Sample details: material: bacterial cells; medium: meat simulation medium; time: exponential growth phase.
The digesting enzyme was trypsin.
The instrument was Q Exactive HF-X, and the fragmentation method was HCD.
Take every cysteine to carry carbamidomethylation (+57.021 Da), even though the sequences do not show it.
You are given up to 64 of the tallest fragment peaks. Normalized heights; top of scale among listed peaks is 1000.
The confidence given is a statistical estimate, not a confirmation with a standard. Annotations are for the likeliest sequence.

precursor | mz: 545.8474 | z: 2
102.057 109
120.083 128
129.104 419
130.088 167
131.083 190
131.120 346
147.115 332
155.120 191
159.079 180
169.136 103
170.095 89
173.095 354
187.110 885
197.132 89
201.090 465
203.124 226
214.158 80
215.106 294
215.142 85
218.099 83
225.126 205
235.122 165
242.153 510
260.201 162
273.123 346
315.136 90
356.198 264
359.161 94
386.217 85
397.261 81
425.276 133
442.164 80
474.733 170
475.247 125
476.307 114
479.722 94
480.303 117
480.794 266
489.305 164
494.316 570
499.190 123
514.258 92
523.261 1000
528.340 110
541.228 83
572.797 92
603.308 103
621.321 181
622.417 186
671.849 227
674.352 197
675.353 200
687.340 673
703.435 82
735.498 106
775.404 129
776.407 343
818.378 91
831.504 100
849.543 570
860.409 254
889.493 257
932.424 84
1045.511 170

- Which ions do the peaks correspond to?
  147.115 y(1) | 260.201 y(2) | 397.261 y(3) | 494.316 y(4) | 622.417 y(5) | 735.498 y(6) | 849.543 y(7) | 425.276 y(7)++ | 489.305 y(8)++ | 242.153 b(2) | 356.198 b(3) | 129.104 y(1)-H2O | 130.088 y(1)-NH3 | 476.307 y(4)-H2O | 480.794 y(8)-NH3++ | 225.126 b(2)-NH3 | 214.158 a(2)

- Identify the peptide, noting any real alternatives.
  #1 LQNIKPHLK (confident)

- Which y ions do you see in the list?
  y1, y2, y3, y4, y5, y6, y7 and y8.

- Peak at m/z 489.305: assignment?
  Peak m/z 489.305 -> y(8)++: the last 8 residues (QNIKPHLK), charge 2+.

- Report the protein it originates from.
  Endonuclease MutS2 (mutS2, A0AAW9JPK1, Carnobacterium maltaromaticum), residues 68 to 76.

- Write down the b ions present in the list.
  b2 and b3.